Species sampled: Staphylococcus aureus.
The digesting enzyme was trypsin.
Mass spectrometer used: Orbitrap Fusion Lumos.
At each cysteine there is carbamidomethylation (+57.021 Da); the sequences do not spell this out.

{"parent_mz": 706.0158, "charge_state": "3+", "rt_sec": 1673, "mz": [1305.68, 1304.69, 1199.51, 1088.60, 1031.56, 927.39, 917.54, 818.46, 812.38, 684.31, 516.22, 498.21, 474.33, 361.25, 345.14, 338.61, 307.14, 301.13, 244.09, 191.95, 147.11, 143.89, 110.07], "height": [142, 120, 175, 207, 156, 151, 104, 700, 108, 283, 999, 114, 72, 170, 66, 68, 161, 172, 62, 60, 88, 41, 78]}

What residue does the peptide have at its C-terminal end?
K, lysine.

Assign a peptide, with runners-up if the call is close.
HYSQPAQDTGNVTNEITIK
Estimated confidence: very high

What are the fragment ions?
b4 at 516.22; y7 at 818.46; b6 at 684.31; y10 at 1088.60; b11 at 1199.51; b2 at 301.13; y3 at 361.25; b5(2+) at 307.14; y9 at 1031.56; b8 at 927.39; y12 at 1304.69; b4-18 at 498.21; b7 at 812.38; y8 at 917.54; y1 at 147.11; Imm-H at 110.07; y4 at 474.33; internal-QDT at 345.14; internal-QD at 244.09